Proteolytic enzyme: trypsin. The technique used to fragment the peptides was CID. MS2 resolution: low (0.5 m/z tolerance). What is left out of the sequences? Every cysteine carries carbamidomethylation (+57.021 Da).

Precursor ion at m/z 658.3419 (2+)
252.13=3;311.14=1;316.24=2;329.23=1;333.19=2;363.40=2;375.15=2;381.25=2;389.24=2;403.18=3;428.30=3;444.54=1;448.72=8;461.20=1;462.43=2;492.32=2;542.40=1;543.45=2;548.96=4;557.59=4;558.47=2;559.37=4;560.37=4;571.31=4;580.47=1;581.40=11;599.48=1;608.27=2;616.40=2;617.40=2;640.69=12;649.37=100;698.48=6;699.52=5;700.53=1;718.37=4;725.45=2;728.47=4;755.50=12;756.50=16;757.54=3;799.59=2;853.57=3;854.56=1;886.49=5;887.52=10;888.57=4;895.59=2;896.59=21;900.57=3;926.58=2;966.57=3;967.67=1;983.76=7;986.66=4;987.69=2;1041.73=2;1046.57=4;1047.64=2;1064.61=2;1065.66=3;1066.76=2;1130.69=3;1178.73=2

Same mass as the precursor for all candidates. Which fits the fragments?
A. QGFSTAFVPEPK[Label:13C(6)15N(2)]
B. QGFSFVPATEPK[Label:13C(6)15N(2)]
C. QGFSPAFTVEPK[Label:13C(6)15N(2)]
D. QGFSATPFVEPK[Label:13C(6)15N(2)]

Choose C, QGFSPAFTVEPK[Label:13C(6)15N(2)].

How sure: firm, 99%
Annotated peaks: {"prec-H2O^2": 649.37, "y8": 896.59, "y5": 581.40, "y8^2": 448.72, "y9": 983.76, "a6": 560.37, "b10-H2O": 1046.57, "y6": 728.47, "b7-NH3": 718.37, "b6-NH3": 571.31, "b4-NH3": 403.18, "y9-NH3": 966.57, "y10": 1130.69, "y2": 252.13, "b3": 333.19, "y3-H2O": 363.40, "y3": 381.25, "y7": 799.59, "b10": 1064.61, "y9-NH3 M+1": 967.67}